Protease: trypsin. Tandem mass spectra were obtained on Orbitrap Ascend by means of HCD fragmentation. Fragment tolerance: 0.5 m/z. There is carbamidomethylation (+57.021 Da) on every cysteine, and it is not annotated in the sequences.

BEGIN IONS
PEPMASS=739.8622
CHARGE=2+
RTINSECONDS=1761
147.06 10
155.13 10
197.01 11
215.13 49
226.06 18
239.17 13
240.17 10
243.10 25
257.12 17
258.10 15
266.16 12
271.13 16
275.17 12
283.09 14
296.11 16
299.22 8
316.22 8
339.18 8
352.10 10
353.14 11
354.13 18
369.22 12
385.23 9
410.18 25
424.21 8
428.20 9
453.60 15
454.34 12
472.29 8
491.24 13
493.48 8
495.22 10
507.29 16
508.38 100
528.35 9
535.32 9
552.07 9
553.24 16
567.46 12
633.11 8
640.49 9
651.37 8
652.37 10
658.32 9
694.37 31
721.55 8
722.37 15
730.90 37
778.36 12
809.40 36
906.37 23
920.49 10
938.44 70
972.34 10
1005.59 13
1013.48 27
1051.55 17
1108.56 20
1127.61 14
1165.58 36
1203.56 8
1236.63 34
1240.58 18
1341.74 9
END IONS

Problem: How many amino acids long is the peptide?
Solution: The peptide has 14 residues.

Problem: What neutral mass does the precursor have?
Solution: 1477.710 Da, from (m/z − 1.00728) × 2.

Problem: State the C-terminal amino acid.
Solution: K (lysine).

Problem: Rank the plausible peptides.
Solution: {"ELAGGLEDGEPQQK[+8.0142]": "almost certain, 99%"}

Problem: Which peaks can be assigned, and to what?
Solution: 155.13 y(1), 283.09 y(2), 508.38 y(4), 694.37 y(6), 809.40 y(7), 938.44 y(8), 1051.55 y(9), 1108.56 y(10), 1165.58 y(11), 1236.63 y(12), 243.10 b(2), 428.20 b(5), 266.16 y(2)-NH3, 491.24 y(4)-NH3, 296.11 b(3)-H2O, 353.14 b(4)-H2O, 410.18 b(5)-H2O, 652.37 b(7)-H2O, 215.13 a(2), 730.90 precursor-H2O^2+

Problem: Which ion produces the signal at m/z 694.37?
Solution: The peak at m/z 694.37 comes from y(6), that is, the last 6 residues (GEPQQK), charge 1+.

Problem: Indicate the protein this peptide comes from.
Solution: Zinc phosphodiesterase ELAC protein 2 (ELAC2, Q9BQ52), residues 798 to 811.